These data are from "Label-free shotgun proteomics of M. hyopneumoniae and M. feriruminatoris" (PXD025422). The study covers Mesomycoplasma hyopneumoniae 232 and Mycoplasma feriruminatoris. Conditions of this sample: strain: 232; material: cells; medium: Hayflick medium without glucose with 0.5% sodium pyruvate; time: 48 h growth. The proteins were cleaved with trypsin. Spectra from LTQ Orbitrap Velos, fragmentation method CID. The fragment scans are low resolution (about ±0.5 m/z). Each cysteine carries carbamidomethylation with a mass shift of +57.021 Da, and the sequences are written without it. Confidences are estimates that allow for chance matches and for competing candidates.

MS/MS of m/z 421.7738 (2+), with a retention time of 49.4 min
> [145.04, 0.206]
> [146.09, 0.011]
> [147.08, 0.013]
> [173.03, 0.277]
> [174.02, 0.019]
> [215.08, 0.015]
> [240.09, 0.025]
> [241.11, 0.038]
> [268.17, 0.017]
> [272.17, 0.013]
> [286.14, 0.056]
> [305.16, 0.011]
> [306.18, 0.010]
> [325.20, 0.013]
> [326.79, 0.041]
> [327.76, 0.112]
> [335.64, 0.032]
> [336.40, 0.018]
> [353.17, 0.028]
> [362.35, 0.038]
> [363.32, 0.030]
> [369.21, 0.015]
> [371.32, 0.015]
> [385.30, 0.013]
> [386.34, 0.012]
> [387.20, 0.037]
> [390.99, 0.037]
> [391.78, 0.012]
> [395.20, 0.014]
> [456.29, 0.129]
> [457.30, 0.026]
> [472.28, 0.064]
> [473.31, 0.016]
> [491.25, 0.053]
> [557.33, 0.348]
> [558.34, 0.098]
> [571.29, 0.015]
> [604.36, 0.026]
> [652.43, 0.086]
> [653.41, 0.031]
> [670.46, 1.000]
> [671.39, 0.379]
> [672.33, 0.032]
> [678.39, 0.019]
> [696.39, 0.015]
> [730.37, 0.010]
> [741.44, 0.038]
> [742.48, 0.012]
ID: TALTPVLK
Estimated confidence: high
Runners-up: n/a
Explained intensity: 77% | Bond coverage: 4 of 7 | Organism: Mesomycoplasma hyopneumoniae
Assigned peaks:
a2: 145.04
b2: 173.03
b3: 286.14
y6-H2O++: 326.79
y6++: 335.64
b4: 387.20
y4: 456.29
y4 M+1: 457.30
y5: 557.33
y5 M+1: 558.34
y6-H2O: 652.43
y6: 670.46
y6 M+1: 671.39
y7: 741.44
y7 M+1: 742.48